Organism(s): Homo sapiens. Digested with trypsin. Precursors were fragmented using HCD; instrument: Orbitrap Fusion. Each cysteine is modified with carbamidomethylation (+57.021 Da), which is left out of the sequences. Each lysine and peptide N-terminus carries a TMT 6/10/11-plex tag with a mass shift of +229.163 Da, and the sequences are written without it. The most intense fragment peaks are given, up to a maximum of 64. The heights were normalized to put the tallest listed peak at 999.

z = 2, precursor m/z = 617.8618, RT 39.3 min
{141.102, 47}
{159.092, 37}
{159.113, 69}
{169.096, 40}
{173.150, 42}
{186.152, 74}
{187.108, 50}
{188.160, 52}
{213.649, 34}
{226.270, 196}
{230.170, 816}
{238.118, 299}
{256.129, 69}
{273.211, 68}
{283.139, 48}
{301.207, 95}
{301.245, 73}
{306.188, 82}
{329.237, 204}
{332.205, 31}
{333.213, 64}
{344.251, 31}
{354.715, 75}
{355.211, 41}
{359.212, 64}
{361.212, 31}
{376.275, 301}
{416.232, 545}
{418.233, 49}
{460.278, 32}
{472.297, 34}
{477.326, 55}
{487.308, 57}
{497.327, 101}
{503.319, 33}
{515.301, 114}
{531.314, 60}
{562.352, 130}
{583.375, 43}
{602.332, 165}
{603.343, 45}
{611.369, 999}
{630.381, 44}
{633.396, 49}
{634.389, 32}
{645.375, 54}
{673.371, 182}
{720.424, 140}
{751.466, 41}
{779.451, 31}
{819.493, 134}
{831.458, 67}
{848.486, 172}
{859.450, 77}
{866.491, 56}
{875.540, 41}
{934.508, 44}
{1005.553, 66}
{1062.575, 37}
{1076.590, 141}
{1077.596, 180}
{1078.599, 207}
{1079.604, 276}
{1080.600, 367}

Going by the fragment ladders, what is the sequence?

Given a precursor m/z of 617.8618 and a charge of 2+, the neutral mass equals 1233.709 Da.

y series (read from the C-terminus; start 19.018, water plus a proton):
y1 376.275: +357.257 = K(+229.16)
y2 562.352: +186.077 = W
y3 633.396: +71.044 = A
y4 720.424: +87.028 = S
y5 819.493: +99.069 = V
y6 934.508: +115.015 = D
MH+ - last y ion: 300.21 = A with the terminal +229.16

Starting from a proton (1.007), the b series reads from the N-terminus:
b1 301.207: +300.200 = A with the terminal +229.16
b2 416.232: +115.025 = D
b3 515.301: +99.069 = V
b4 602.332: +87.031 = S
b5 673.371: +71.039 = A
b6 859.450: +186.079 = W
Gap from the last b ion to MH+ - H2O: 357.26 = K(+229.16)

The spectrum is assigned to ADVSAWK, calculated mass 1233.712 Da.

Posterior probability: 0.99
Interpreted peaks:
159.092  W immonium
230.170  whole tag
273.211  a1
301.207  b1
376.275  y1
416.232  b2
487.308  a3
515.301  b3
562.352  y2
602.332  b4
633.396  y3
645.375  a5
673.371  b5
720.424  y4
819.493  y5
831.458  a6
859.450  b6
934.508  y6